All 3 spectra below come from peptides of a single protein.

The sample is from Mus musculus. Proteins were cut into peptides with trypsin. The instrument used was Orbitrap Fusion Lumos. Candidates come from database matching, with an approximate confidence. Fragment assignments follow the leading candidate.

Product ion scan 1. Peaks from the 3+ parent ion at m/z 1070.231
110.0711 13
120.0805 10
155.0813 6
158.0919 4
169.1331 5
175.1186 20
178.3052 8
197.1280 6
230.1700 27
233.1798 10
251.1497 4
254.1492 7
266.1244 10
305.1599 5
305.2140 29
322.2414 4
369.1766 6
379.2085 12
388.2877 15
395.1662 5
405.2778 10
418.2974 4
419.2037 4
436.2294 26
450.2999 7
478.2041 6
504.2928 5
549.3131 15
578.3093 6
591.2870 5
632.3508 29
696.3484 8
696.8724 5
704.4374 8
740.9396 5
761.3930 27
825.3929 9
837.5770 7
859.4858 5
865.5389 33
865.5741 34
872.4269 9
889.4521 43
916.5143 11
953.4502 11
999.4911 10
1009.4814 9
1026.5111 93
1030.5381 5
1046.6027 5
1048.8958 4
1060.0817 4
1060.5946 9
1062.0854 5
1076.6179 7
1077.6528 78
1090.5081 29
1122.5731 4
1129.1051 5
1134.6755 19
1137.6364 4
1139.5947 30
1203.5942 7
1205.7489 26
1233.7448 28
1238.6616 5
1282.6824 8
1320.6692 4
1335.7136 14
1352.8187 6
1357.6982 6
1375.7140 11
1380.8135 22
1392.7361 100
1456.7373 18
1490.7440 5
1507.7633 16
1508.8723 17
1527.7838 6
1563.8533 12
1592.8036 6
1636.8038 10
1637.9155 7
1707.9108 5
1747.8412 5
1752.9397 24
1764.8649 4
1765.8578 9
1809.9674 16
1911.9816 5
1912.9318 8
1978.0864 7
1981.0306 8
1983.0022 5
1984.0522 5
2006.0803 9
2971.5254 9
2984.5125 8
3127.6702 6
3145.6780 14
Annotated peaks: 175.1186: y1 +R; 379.2085: y3 +GF; 436.2294: y4 +G; 549.3131: y5 +I; 696.3484: y6 +M[+15.9949]; 825.3929: y7 +E; 953.4502: y8 +Q; 1090.5081: y9 +H; 1203.5942: y10 +I; 1456.7373: y13 +GPV; 865.5741: b2 +[+304.2071]-QK[+304.2071]; 1077.6528: b4 +PD; 1134.6755: b5 +G; 1233.7448: b6 +V; 1380.8135: b7 +F; 1508.8723: b8 +Q; 1637.9155: b9 +E; 1752.9397: b10 +D; 1809.9674: b11 +G; 2006.0803: b13 +PV; 1060.0817: b14²⁺ +I; 158.0919: y1-NH3; 305.1599: y2-NH3; 419.2037: y4-NH3; 632.3508: y6-CH4SO; 761.3930: y7-CH4SO; 889.4521: y8-CH4SO; 1026.5111: y9-CH4SO; 1139.5947: y10-CH4SO; 1238.6616: y11-CH4SO; 1335.7136: y12-CH4SO; 1392.7361: y13-CH4SO; 1507.7633: y14-CH4SO; 1636.8038: y15-CH4SO; 1764.8649: y16-CH4SO; 405.2778: a1; 837.5770: a2; 1205.7489: a6; 1352.8187: a7; 1978.0864: a13; 1048.8958: p-CH4SO³⁺; 254.1492: internal-GPV; 369.1766: internal-PDGV; 395.1662: internal-HQE; 110.0711: imm. H; 120.0805: imm. F; 305.2140: cleaved tag
Call: [+304.2071]-QK[+304.2071]PDGVFQEDGPVIHQEM[+15.9949]IGGFR (near certain)

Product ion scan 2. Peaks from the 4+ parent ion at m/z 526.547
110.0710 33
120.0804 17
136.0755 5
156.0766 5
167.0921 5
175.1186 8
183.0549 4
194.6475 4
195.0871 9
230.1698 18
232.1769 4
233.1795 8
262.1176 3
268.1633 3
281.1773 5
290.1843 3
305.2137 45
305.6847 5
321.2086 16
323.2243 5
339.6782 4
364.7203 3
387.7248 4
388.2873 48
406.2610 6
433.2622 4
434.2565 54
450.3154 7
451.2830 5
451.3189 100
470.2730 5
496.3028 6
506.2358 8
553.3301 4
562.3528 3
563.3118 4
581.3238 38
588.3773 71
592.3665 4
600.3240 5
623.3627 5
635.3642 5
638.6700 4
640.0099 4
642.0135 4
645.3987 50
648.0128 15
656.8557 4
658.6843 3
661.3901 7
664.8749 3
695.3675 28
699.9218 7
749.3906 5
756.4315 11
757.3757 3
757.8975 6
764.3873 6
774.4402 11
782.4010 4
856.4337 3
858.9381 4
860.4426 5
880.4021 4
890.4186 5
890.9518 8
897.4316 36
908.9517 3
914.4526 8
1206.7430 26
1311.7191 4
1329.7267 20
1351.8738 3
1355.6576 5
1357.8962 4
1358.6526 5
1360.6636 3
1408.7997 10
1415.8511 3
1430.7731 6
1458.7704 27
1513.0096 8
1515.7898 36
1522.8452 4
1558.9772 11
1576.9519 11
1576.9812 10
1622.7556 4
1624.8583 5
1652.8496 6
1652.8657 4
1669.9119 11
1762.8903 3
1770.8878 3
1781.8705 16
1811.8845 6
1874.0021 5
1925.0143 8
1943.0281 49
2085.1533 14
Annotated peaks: 451.3189: y1 +K[+304.2071]; 588.3773: y2 +H; 645.3987: y3 +G; 774.4402: y4 +E; 387.7248: y4²⁺; 1206.7430: y5 +K[+304.2071]; 661.3901: y6²⁺ +D; 1408.7997: y7 +S; 470.2730: y7³⁺; 1522.8452: y8 +N; 1669.9119: y9 +F; 434.2565: b1 +[+304.2071]-E; 581.3238: b2 +F; 695.3675: b3 +N; 782.4010: b4 +S; 897.4316: b5 +D; 1329.7267: b6 +K[+304.2071]; 1458.7704: b7 +E; 1515.7898: b8 +G; 1652.8496: b9 +H; 756.4315: y4-H2O; 563.3118: b2-H2O; 764.3873: b4-H2O; 880.4021: b5-NH3; 1311.7191: b6-H2O; 656.8557: b6-NH3²⁺; 749.3906: b8-H2O²⁺; 406.2610: a1; 553.3301: a2; 1430.7731: a7; 1624.8583: a9; 167.0921: internal-GH-CO; 195.0871: internal-GH; 262.1176: internal-FN; 562.3528: internal-K[+304.2071]E; 635.3642: internal-SDK[+304.2071]; 110.0710: imm. H; 120.0804: imm. F; 305.2137: cleaved tag
Call: [+304.2071]-EFNSDK[+304.2071]EGHK[+304.2071] (near certain)

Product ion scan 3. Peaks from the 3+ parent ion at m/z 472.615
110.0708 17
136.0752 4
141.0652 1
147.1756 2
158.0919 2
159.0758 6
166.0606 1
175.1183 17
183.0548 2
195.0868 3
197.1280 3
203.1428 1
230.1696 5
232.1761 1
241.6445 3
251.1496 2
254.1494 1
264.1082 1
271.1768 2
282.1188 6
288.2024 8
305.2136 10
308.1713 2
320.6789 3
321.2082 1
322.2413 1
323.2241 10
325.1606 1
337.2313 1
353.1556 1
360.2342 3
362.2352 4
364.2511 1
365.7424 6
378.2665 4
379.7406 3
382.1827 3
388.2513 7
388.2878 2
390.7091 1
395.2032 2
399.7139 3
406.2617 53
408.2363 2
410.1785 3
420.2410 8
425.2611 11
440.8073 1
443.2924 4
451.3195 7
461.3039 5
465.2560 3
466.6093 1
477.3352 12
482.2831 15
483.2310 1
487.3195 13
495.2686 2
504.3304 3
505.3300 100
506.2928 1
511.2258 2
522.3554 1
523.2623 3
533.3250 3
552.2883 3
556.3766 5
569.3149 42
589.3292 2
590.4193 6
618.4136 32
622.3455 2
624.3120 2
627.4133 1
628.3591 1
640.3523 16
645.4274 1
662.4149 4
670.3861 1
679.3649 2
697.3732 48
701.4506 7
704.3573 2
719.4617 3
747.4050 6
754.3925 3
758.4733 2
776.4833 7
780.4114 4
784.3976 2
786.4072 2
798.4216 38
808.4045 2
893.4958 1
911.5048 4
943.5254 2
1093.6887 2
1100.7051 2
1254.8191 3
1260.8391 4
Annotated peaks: 175.1183: y1 +R; 288.2024: y2 +L; 425.2611: y3 +H; 482.2831: y4 +G; 241.6445: y4²⁺; 569.3149: y5 +S; 640.3523: y6 +A; 320.6789: y6²⁺; 697.3732: y7 +G; 798.4216: y8 +T; 399.7139: y8²⁺; 911.5048: y9 +L; 406.2617: b1 +[+304.2071]-T; 505.3300: b2 +V; 618.4136: b3 +L; 719.4617: b4 +T; 776.4833: b5 +G; 158.0919: y1-NH3; 271.1768: y2-NH3; 408.2363: y3-NH3; 465.2560: y4-NH3; 552.2883: y5-NH3; 622.3455: y6-H2O; 679.3649: y7-H2O; 780.4114: y8-H2O; 390.7091: y8-H2O²⁺; 893.4958: y9-H2O; 487.3195: b2-H2O; 701.4506: b4-H2O; 758.4733: b5-H2O; 378.2665: a1; 477.3352: a2; 590.4193: a3; 466.6093: p-H2O³⁺; 141.0652: internal-TG-H2O; 159.0758: internal-TG; 195.0868: internal-GH; 251.1496: internal-HL; 264.1082: internal-SGH-H2O; 282.1188: internal-SGH; 308.1713: internal-GHL; 353.1556: internal-ASGH; 395.2032: internal-SGHL; 110.0708: imm. H; 305.2136: cleaved tag
Call: [+304.2071]-TVLTGASGHLR (near certain)

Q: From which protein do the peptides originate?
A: Complement C3 (C3, P01027).